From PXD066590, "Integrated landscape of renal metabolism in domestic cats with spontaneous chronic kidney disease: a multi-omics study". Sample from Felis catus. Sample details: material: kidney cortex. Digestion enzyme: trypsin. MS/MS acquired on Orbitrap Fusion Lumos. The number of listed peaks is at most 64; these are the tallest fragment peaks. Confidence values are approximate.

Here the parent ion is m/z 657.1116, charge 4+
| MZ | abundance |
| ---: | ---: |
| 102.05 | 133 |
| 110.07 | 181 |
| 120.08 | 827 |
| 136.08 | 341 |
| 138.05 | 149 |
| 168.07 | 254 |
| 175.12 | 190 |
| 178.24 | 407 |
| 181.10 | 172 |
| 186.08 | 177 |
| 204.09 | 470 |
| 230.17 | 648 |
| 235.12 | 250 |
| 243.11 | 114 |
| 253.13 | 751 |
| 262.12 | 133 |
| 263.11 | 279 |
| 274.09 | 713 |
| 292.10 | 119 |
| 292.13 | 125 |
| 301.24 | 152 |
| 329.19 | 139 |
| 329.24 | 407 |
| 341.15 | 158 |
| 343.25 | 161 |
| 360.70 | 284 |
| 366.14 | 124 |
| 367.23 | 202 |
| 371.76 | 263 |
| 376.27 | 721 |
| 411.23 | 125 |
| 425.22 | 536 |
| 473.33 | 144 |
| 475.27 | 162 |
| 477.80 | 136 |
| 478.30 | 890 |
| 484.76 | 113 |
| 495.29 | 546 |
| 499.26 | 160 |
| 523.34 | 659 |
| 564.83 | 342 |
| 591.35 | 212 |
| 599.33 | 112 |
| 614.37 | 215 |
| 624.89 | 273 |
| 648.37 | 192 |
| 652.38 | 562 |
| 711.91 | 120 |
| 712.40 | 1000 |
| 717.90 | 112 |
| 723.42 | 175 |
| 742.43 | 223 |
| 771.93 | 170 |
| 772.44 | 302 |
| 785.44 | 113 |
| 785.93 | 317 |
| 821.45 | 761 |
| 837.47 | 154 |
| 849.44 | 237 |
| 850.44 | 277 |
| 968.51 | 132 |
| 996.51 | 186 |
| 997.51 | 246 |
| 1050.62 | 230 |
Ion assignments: y1 376.27, y2 523.34, y3 652.38, y4 723.42, y5 837.47, b1 329.24, b5++ 478.30, b7++ 591.35, b8++ 648.37, b9++ 712.40, b10++ 785.93, b11++ 821.45, a1 301.24, PEN internal 341.15, immonium E 102.05, immonium F 120.08, intact tag 230.17
Peptide candidates:
1. [TMT6plex]-VPDGK[TMT6plex]PENQFAFNAEFK[TMT6plex] [99%]
PTMs: a TMT 6/10/11-plex tag on the N-terminus, a TMT 6/10/11-plex tag on K5 and a TMT 6/10/11-plex tag on K17; Formula: C113[13C]12H188N25[15N]3O33; Calculated mass: 2624.4207 Da; Observed mass: 2624.417 Da; Residues the ladder does not order: P2-K5, P6-E7